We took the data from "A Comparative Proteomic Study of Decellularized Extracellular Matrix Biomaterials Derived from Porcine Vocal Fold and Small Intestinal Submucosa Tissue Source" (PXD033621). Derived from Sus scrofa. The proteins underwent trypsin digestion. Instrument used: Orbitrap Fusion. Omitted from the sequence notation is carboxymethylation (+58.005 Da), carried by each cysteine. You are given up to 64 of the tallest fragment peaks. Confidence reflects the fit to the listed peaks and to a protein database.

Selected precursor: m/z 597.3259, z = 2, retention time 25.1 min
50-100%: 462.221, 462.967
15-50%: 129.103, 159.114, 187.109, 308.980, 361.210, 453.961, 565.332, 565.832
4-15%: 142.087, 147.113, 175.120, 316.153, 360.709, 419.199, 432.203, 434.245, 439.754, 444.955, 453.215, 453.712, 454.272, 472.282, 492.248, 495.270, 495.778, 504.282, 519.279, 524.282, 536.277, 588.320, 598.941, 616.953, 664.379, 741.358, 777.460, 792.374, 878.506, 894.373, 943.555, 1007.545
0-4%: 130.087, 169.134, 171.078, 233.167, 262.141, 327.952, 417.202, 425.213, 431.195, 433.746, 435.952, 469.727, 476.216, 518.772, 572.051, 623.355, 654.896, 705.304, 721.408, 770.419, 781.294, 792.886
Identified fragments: 159.114 (a2) | 565.832 (prec-CH4SO(2+) isotope) | 565.332 (prec-CH4SO(2+)) | 187.109 (b2) | 129.103 (y1-H2O) | 504.282 (y8(2+)) | 1007.545 (y8) | 147.113 (y1) | 664.379 (y5) | 878.506 (y7) | 536.277 (y4) | 495.270 (y8-H2O(2+)) | 472.282 (y4-CH4SO) | 943.555 (y8-CH4SO) | 316.153 (b3) | 524.282 (b9(2+)) | 439.754 (y7(2+)) | 777.460 (y6) | 588.320 (prec-H2O(2+)) | 417.202 (b4) | 130.087 (y1-NH3)
Possible peptides:
  SVETLKEM[Oxidation]IK (99%)
PTMs: oxidation on M8
Molecular formula: C51H92N12O18S
Observed mass: 1192.637 Da
Residues whose order the peaks leave open: S1-V2, E7-I9